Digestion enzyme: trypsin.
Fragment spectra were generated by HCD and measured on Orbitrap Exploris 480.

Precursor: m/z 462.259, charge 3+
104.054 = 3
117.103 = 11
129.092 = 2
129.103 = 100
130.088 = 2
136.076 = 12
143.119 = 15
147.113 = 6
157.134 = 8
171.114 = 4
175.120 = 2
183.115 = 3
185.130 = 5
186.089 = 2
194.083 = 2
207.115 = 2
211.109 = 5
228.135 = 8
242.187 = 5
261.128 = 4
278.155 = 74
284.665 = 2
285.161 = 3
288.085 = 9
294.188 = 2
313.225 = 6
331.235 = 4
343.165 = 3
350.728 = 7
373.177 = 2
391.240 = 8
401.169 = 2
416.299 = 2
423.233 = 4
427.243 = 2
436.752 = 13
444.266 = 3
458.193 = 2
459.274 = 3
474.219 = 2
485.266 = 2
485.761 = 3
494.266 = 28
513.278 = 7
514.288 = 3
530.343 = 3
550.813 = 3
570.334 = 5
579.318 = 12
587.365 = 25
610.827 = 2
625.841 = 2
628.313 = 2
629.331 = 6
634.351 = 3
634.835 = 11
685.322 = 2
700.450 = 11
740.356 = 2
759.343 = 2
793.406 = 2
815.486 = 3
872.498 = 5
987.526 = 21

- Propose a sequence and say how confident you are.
  VQGLN(deam)GDIGNLRK, probability 99%

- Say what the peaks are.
  y1-18: 129.103
y1-17: 130.088
y1: 147.113
b2-17: 211.109
b2: 228.135
int N(deam)GD: 288.085
y5(2+): 294.188
int GLN(deam)G: 343.165
y6(2+): 350.728
int LN(deam)GD: 401.169
y3: 416.299
y8(2+): 436.752
y9-18(2+): 485.266
y9(2+): 494.266
y4: 530.343
y10(2+): 550.813
y5-17: 570.334
y11(2+): 579.318
y5: 587.365
b12-18(2+): 610.827
y12-17(2+): 634.835
b7: 685.322
y6: 700.450
y8: 872.498
y9: 987.526

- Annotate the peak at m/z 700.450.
  That's y6 at m/z 700.450, in other words the last 6 residues (IGNLRK), charge 1+.